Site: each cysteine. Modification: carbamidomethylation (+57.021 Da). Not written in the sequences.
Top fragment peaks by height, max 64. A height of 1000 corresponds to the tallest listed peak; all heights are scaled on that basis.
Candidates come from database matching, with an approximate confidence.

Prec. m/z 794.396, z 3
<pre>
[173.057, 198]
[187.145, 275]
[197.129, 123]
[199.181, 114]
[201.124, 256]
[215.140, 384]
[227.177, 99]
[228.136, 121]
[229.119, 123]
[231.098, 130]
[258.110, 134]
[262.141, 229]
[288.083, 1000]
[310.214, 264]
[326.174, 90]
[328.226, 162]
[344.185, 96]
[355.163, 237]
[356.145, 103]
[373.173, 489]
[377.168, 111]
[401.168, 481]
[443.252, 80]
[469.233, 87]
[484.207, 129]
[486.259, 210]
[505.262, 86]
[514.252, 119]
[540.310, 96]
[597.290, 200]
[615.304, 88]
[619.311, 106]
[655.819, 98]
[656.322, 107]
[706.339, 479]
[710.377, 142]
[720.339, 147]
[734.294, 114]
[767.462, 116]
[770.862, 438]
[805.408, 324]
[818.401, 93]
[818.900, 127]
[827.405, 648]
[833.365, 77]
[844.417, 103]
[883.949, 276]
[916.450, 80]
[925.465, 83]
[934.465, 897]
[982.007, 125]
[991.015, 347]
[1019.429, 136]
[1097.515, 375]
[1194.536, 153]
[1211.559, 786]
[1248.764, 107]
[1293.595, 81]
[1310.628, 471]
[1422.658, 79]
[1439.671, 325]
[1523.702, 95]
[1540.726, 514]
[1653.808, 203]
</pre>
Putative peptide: GDDILTILTEVNYEVSNKDDK, probability 99%
Calculated monoisotopic mass: 2380.1646 Da
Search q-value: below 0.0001
Source protein: Caspase-8 (CASP8, Q14790)
Location: 436-456
Residues the ladder does not order: G1-D2, Y13-E14, D20-K21
Assignments: b2 at 173.057 | int(LT-CO) at 187.145 | int(LT-H2O) at 197.129 | int(IL-CO) at 199.181 | int(DI-CO) at 201.124 | int(LT) at 215.140 | int(IL) at 227.177 | int(DI) at 229.119 | int(TE) at 231.098 | y2 at 262.141 | b3 at 288.083 | int(ILT-H2O) at 310.214 | int(LTE-H2O) at 326.174 | int(ILT) at 328.226 | int(LTE) at 344.185 | a4 at 373.173 | y3 at 377.168 | b4 at 401.168 | int(DILT) at 443.252 | a5 at 486.259 | y4 at 505.262 | b5 at 514.252 | b6-H2O at 597.290 | b6 at 615.304 | y5 at 619.311 | y11++ at 655.819 | y11++ iso1 at 656.322 | y6 at 706.339 | b7-H2O at 710.377 | y12++ at 720.339 | y13++ at 770.862 | y7 at 805.408 | y14-H2O++ at 818.401 | y14-H2O++ iso1 at 818.900 | y14++ at 827.405 | y15++ at 883.949 | y16-H2O++ at 925.465 | y17-H2O++ at 982.007 | y17++ at 991.015 | y9 at 1097.515 | y10-NH3 at 1194.536 | y10 at 1211.559 | y11-NH3 at 1293.595 | y11 at 1310.628 | y12 at 1439.671 | y13-NH3 at 1523.702 | y13 at 1540.726 | y14 at 1653.808

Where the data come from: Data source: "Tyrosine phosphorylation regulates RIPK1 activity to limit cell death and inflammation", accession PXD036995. The sample is from Homo sapiens. Digested with trypsin. The spectra come from Orbitrap Fusion, and fragmentation was by HCD.